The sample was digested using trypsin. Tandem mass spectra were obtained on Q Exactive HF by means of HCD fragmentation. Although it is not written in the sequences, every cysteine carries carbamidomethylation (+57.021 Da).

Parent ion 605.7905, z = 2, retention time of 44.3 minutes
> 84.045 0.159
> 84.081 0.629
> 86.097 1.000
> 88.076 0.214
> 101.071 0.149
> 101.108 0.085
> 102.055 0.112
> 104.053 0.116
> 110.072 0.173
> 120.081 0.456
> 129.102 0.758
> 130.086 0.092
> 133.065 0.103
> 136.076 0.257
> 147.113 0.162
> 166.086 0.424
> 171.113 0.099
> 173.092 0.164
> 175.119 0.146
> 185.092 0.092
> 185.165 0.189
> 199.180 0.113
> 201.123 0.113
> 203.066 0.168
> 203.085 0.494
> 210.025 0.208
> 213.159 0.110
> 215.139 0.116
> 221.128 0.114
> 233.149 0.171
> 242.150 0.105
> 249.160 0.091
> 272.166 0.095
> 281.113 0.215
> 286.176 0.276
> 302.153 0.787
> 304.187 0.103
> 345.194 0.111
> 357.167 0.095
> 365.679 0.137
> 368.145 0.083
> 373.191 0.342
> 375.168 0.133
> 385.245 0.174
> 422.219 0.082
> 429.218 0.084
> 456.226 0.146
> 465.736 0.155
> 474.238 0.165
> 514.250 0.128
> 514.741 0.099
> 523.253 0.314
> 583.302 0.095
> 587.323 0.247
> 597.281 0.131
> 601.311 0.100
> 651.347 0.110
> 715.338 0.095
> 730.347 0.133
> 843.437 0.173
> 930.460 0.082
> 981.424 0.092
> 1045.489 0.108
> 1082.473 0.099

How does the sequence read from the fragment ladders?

The precursor at m/z 605.7905 with charge 2+ has a neutral mass of 1209.566 Da.

y series from the C-terminal end, starting value H2O + H+ (19.018):
y1 166.086: +147.068 = F
y2 281.113: +115.027 = D
y3 368.145: +87.032 = S
y 981.424: +613.279 = a gap, not read here
y 1082.473: +101.049 = T
Beyond the last y ion, up to the whole peptide (MH+): 128.10 = K

b series from the N-terminal end, starting value H+ (1.007):
b 601.311: +600.304 = a gap, not read here
b 730.347: +129.036 = E
b 843.437: +113.090 = L/I
b 930.460: +87.023 = S
b 1045.489: +115.029 = D
From the last b ion to the whole peptide (MH+ - H2O): 147.07 = F

Across the two ladders, b 601.311 to the complement of y 981.424: 371.15 = a gap, not read here

Sequence with mass gaps: KT(371.15 Da)ELSDF. Each L may be isoleucine.

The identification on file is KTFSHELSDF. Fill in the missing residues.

371.15: FSH, 371.159 by calculation
The peptide's calculated mass is 1209.567 Da.

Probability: 99%
Peak identities: 84.045 is Imm-E-H2O | 84.081 is Imm-K-NH3 | 86.097 is Imm-L/I | 101.108 is a1 | 102.055 is Imm-E | 110.072 is Imm-H | 120.081 is Imm-F | 166.086 is y1 | 281.113 is y2 | 357.167 is b6-NH3²⁺ | 365.679 is b6²⁺ | 368.145 is y3 | 422.219 is b7²⁺ | 465.736 is b8²⁺ | 514.250 is b9-H2O²⁺ | 514.741 is b9-NH3²⁺ | 523.253 is b9²⁺ | 583.302 is b5-H2O | 597.281 is prec-NH3²⁺ | 601.311 is b5 | 730.347 is b6 | 843.437 is b7 | 930.460 is b8 | 981.424 is y8 | 1045.489 is b9 | 1082.473 is y9